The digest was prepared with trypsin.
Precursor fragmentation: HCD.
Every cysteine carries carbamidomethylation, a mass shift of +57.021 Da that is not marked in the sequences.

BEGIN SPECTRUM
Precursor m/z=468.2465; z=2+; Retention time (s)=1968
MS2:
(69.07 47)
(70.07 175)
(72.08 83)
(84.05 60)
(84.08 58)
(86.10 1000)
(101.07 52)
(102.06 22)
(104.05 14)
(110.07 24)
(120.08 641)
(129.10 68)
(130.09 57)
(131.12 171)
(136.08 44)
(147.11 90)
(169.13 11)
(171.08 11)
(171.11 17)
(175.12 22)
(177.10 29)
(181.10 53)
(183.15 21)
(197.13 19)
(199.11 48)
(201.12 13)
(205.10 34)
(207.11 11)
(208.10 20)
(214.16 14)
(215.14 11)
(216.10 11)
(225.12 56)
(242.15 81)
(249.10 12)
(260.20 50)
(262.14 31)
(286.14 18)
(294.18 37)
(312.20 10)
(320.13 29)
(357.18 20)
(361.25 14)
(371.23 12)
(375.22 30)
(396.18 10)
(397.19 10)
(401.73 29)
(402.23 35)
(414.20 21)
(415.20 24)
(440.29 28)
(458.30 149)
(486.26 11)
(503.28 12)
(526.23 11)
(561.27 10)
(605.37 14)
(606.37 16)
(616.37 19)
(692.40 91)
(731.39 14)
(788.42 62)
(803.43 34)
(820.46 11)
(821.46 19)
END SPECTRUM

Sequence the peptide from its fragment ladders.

For precursor m/z 468.2465 and charge 2+: neutral mass 934.478 Da.

y ions in order from the C-terminus, measured from water plus a proton (19.018):
y1 147.11: +128.09 = K
y2 262.14: +115.03 = D
y3 375.22: +113.08 = L/I
y4 503.28: +128.06 = Q
y5 616.37: +113.09 = L/I
y6 731.39: +115.02 = D
y7 788.42: +57.03 = G
Beyond the last y ion, up to the whole peptide (MH+): 147.07 = F

For the b series, read from the N-terminus and start from a proton (1.007):
b2 205.10: +204.09 = a mass that would fit F + G
b3 320.13: +115.03 = D
b5 561.27: +241.14 = a mass that would fit L/I + Q
What remains between the final b ion and the whole peptide (MH+, less water)? 356.21 = a gap of unknown composition

Peptide match FGDLQIDK; calc. mass 934.476 Da. The masses do not tell L from I, so that choice is not read from the ladders.

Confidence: very high, 99%
Peak labels:
* 84.05 = imm Q-NH3
* 84.08 = imm K-NH3
* 86.10 = imm L/I
* 101.07 = imm Q
* 120.08 = imm F
* 129.10 = y1-H2O
* 130.09 = y1-NH3
* 147.11 = y1
* 177.10 = a2
* 205.10 = b2
* 262.14 = y2
* 286.14 = internal GDL
* 320.13 = b3
* 357.18 = internal DLQ
* 375.22 = y3
* 414.20 = internal GDLQ
* 415.20 = b4-H2O
* 486.26 = y4-NH3
* 503.28 = y4
* 561.27 = b5
* 616.37 = y5
* 731.39 = y6
* 788.42 = y7
Probably co-isolated: IQSFPTIK, charge 2, m/z 467.28; its peaks: b2 242.15, y2 260.20, y3 361.25, y4 458.30, y5 605.37, y6 692.40, y7 820.46